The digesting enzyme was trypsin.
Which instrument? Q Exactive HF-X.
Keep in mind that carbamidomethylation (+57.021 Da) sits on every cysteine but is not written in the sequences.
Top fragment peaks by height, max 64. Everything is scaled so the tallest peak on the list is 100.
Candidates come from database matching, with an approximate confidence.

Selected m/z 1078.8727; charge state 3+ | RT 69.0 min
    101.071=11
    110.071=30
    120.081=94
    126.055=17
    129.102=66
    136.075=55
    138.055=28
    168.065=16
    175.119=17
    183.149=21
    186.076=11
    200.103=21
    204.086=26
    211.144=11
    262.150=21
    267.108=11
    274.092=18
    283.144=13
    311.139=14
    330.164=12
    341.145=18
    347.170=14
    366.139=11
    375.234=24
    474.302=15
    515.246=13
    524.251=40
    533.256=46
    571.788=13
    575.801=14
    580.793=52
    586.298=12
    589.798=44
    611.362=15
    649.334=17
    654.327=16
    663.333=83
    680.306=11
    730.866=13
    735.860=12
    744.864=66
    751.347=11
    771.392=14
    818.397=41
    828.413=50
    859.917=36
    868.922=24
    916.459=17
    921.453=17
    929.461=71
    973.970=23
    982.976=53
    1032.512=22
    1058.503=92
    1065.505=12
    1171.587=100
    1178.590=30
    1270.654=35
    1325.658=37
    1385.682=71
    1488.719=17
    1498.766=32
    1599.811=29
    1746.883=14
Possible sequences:
* EHRQEAGLGSLFYFTLDVLETGCHVLSR, 99%
Share of listed intensity explained: 82% | Neutral mass: 3233.596 Da
Labelled peaks:
101.071,immonium Q
110.071,immonium H
120.081,immonium F
136.075,immonium Y
175.119,y1
262.150,y2
267.108,b2
283.144,int FY-CO
311.139,int FY
330.164,int TLD
375.234,y3
474.302,y4
524.251,b10-H2O^2
533.256,b10^2
580.793,b11-H2O^2
586.298,y10^2
589.798,b11^2
611.362,y5
654.327,b12-H2O^2
663.333,b12^2
680.306,b5
735.860,b13-H2O^2
744.864,b13^2
751.347,b6
771.392,y6
818.397,b14^2
828.413,y7
859.917,b15-H2O^2
868.922,b15^2
916.459,b16-H2O^2
921.453,b8
929.461,y8
973.970,b17-H2O^2
982.976,b17^2
1032.512,b18^2
1058.503,y9
1065.505,b10
1171.587,y10
1178.590,b11
1270.654,y11
1325.658,b12
1385.682,y12
1488.719,b13
1498.766,y13
1599.811,y14
1746.883,y15